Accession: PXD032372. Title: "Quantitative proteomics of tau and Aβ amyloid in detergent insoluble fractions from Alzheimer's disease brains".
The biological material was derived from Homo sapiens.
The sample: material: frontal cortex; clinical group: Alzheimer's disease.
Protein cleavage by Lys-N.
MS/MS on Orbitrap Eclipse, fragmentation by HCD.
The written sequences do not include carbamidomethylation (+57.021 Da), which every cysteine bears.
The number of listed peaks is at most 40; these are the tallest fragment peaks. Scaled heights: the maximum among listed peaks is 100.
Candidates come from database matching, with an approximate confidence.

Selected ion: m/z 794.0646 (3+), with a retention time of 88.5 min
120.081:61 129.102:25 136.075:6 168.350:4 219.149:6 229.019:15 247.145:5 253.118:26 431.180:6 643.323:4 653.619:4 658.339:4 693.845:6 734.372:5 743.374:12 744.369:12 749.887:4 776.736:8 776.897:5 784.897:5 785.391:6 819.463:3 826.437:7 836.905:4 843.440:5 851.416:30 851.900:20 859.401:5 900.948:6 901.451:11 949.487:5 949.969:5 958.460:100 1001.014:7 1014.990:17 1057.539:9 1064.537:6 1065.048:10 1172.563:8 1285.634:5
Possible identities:
1) KDCQVIDGRNVTVTDVDIVFS - 0.99
Calculated monoisotopic mass: 2379.1740 Da
Mass error: -0.9 ppm
Cleavages seen: 10 of 20
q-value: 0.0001
Order taken from the database: K1-I6, G8-V11, T14-D15, F20-S21
What each peak is:
120.081 61 imm(F)
129.102 25 n/a
136.075 6 n/a
168.350 4 n/a
219.149 6 int(VF-CO)
229.019 15 n/a
247.145 5 int(VF)
253.118 26 y2
431.180 6 int(TDVD)
643.323 4 b11 2+
653.619 4 n/a
658.339 4 n/a
693.845 6 b12 2+
734.372 5 b13-H2O 2+
743.374 12 b13 2+
744.369 12 b6
749.887 4 n/a
776.736 8 n/a
776.897 5 n/a
784.897 5 b14-H2O 2+
785.391 6 b14-NH3 2+
819.463 3 n/a
826.437 7 n/a
836.905 4 n/a
843.440 5 n/a
851.416 30 b15 2+
851.900 20 n/a
859.401 5 b7
900.948 6 b16 2+
901.451 11 b16 2+ isotope
949.487 5 n/a
949.969 5 n/a
958.460 100 b17 2+
1001.014 7 n/a
1014.990 17 b18 2+
1057.539 9 n/a
1064.537 6 b19 2+
1065.048 10 n/a
1172.563 8 n/a
1285.634 5 b11